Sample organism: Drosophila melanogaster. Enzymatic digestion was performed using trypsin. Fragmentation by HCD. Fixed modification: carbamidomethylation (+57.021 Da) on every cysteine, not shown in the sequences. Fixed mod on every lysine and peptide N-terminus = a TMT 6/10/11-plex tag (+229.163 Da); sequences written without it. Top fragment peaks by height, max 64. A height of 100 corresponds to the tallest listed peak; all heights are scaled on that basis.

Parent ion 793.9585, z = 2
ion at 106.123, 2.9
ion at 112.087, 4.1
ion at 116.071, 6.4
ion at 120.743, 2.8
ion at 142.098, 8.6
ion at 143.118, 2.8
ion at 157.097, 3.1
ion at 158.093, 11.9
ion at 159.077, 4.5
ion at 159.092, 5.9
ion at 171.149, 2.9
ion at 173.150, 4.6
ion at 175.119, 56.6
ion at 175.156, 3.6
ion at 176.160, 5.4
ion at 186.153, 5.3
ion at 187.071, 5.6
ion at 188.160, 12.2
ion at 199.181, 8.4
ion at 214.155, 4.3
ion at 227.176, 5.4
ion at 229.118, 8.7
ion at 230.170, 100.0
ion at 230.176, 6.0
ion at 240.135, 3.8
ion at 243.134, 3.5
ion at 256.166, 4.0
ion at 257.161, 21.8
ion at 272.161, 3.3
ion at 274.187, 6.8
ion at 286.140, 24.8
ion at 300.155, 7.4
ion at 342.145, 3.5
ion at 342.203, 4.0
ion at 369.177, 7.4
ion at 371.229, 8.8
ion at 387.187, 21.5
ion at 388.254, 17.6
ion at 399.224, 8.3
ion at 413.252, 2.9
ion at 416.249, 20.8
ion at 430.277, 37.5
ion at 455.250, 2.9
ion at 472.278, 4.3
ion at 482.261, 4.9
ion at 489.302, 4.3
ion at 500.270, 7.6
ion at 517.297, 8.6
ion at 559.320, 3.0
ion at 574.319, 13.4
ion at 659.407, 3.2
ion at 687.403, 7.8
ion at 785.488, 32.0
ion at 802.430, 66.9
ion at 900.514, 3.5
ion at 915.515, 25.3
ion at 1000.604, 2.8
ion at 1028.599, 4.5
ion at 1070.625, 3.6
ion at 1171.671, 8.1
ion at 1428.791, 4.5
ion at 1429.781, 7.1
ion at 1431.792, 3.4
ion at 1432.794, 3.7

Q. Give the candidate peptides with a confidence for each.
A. WTGLDLIEGVVR, probability 99%

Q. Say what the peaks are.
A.
Imm-R-NH3: 112.087
int GV: 157.097
y1-NH3: 158.093
int TG: 159.077
Imm-W: 159.092
y1: 175.119
int EG: 187.071
int LI-CO: 199.181
int LI: 227.176
int LD: 229.118
tag ion: 230.170
int IE: 243.134
int GVV: 256.166
y2-NH3: 257.161
int TGL: 272.161
y2: 274.187
int GLD: 286.140
int IEG: 300.155
int LDL: 342.203
int TGLD: 387.187
a1: 388.254
int GLDL: 399.224
y4-NH3: 413.252
b1: 416.249
y4: 430.277
a2: 489.302
b2: 517.297
y5: 559.320
b3: 574.319
a4: 659.407
b4: 687.403
y7: 785.488
b5: 802.430
y8: 900.514
b6: 915.515
a7: 1000.604
b7: 1028.599
y10: 1070.625
y11: 1171.671